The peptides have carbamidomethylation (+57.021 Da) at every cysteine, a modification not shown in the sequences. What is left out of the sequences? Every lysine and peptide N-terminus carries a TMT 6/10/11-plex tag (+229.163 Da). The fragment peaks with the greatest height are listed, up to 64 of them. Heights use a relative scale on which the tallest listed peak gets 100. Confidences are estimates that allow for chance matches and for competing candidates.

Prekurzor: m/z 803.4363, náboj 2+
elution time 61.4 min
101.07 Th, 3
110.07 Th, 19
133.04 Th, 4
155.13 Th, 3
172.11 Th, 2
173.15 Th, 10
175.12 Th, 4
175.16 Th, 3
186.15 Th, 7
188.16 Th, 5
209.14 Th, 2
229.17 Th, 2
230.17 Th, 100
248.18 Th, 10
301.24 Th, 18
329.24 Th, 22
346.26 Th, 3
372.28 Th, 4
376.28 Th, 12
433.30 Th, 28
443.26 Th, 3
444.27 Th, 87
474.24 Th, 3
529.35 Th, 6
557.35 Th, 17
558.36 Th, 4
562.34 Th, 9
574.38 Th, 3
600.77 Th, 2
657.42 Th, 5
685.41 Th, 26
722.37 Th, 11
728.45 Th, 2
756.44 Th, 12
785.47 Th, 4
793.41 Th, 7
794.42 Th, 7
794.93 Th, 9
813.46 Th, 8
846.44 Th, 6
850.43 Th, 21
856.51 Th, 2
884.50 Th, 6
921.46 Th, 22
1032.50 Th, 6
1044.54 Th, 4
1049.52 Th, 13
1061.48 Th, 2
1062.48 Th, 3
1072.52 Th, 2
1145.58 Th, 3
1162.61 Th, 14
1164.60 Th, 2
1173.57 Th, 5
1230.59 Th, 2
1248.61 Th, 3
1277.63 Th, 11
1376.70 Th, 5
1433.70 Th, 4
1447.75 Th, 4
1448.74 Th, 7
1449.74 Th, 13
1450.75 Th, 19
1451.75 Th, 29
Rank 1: VDIQAGACEGK, probability 99%
Modifications: only the fixed ones; Elemental formula: C62[13C]8H118N16[15N]2O22S; Calculated monoisotopic mass: 1604.8598 Da; Precursor error: -1.1 ppm; Matched intensity: 72%; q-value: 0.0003; Precursor neutral mass: 1604.858 Da
Peaks accounted for: 101.07 imm(Q) | 133.04 imm(C(cam)) | 230.17 tag ion | 301.24 a1 | 329.24 b1 | 376.28 y1 | 433.30 y2 | 444.27 b2 | 529.35 a3 | 557.35 b3 | 562.34 y3 | 657.42 a4 | 685.41 b4 | 722.37 y4 | 728.45 a5 | 756.44 b5 | 793.41 y5 | 794.42 p-H2O++ | 794.93 p-NH3++ | 813.46 b6 | 850.43 y6 | 856.51 a7 | 884.50 b7 | 921.46 y7 | 1032.50 y8-NH3 | 1044.54 b8 | 1049.52 y8 | 1145.58 y9-NH3 | 1162.61 y9 | 1173.57 b9 | 1230.59 b10 | 1277.63 y10

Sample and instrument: Sample origin: Canis lupus familiaris. CSF proteins (35 µg) reduced, alkylated, acetone-precipitated, trypsin-digested, TMT 10-plex labelled with pooled internal standard (131); nano-LC on 50 cm PepMap C18, 120 min gradient, Q Exactive Plus positive DDA Top8. Experimental condition: material: cerebrospinal fluid; multiplexed groups: intervertebral disc herniation and healthy control, with pooled internal standard. Proteolytic enzyme: trypsin. Tandem mass spectra were obtained on Q Exactive Plus.